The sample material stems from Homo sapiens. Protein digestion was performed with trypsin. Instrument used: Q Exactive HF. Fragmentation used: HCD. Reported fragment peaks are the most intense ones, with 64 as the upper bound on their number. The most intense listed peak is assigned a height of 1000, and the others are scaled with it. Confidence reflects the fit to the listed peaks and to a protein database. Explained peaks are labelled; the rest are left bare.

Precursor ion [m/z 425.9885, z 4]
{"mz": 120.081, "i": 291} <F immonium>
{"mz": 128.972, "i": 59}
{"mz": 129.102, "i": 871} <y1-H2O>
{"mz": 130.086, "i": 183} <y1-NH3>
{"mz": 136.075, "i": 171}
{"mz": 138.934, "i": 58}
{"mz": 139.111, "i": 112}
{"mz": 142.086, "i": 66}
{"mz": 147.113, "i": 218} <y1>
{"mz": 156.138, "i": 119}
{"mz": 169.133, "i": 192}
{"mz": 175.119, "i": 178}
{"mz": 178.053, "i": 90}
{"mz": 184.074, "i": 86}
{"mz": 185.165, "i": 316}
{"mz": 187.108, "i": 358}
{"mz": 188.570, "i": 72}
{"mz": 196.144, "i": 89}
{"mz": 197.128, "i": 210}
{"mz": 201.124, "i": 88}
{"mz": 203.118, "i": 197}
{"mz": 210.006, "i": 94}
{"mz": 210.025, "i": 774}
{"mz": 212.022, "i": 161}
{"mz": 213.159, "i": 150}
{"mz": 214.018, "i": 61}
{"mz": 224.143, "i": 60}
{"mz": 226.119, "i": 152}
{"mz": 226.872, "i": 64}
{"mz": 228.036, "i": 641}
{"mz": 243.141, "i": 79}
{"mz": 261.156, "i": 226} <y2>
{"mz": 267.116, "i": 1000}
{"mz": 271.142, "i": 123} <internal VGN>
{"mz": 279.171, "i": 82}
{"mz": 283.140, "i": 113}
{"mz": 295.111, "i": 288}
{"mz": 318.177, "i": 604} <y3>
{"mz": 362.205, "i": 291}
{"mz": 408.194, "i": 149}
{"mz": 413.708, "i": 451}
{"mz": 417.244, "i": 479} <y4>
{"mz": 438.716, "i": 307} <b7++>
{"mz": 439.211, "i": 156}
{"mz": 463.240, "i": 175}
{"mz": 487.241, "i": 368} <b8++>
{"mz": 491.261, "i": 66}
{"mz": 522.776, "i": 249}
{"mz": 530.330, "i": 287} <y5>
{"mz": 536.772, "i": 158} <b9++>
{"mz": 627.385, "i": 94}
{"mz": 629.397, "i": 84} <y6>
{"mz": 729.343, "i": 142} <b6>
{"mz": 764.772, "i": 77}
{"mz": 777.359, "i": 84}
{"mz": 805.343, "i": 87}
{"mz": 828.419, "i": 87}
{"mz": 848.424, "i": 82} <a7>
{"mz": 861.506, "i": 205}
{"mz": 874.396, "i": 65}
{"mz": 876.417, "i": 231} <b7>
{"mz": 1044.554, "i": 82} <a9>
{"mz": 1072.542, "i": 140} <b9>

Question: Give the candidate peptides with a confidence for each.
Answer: VKDRDDFPVVLVGNK
Confidence: 99%
Lower-ranked matches: n/a

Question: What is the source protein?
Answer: Ras-related protein R-Ras (RRAS, P10301), residues 129 to 143.

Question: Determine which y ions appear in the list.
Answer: y1, y2, y3, y4, y5 and y6.

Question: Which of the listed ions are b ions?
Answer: b6, b7, b8 and b9.